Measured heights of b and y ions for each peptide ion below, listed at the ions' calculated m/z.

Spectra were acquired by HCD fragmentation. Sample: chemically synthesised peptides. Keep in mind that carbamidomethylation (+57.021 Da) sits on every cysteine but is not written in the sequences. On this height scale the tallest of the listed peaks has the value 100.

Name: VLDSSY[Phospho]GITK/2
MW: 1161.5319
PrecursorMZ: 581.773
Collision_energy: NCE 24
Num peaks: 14
147.113 2 y1+
213.160 39 b2+
248.160 3 y2+
328.187 12 b3+
415.219 2 b4+
418.266 2 y4+
475.697 5 y8++
532.239 18 y9++
661.296 5 y5+
748.328 8 y6+
835.360 23 y7+
915.386 1 b8+
950.387 100 y8+
1063.471 9 y9+

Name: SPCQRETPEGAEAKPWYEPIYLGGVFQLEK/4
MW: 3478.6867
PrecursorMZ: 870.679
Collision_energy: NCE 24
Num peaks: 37
147.113 5 y1+
276.155 2 y2+
389.239 4 y3+
430.190 4 b7++
495.785 5 y9++
517.298 4 y4+
543.238 4 b9++
577.316 9 y10++
607.267 5 b11++
664.366 12 y5+
671.788 7 b12++
682.385 21 y12++
706.318 19 b18+++
707.307 9 b13++
738.669 44 b19+++
763.435 5 y6+
771.354 4 b14++
776.364 19 b20+++
820.456 23 y7+
830.718 18 b21+++
859.373 9 b7+
868.413 7 b22+++
874.448 2 y23+++
877.478 100 y8+
887.420 5 b23+++
912.920 4 b16++
990.562 28 y9+
994.452 5 b17++
1058.973 47 b18++
1085.468 4 b9+
1107.500 2 b19++
1153.625 23 y10+
1164.042 44 b20++
1245.573 18 b21++
1359.137 2 b24++
1363.762 4 y12+
1413.606 2 b13+

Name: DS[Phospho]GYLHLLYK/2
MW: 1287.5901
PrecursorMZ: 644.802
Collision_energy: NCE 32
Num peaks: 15
147.113 89 y1+
283.033 4 b2+
310.176 100 y2+
337.205 4 y5++
393.747 8 y6++
423.260 41 y3+
475.279 8 y7++
490.218 12 b8++
503.117 4 b4+
503.790 15 y8++
536.344 37 y4+
673.403 74 y5+
786.487 77 y6+
949.551 13 y7+
1006.572 6 y8+

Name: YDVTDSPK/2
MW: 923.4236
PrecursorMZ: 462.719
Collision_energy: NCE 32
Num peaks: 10
147.113 6 y1+
244.166 58 y2+
279.098 62 b2+
323.674 2 y6++
331.198 33 y3+
378.166 3 b3+
446.225 17 y4+
547.272 68 y5+
646.341 100 y6+
761.368 93 y7+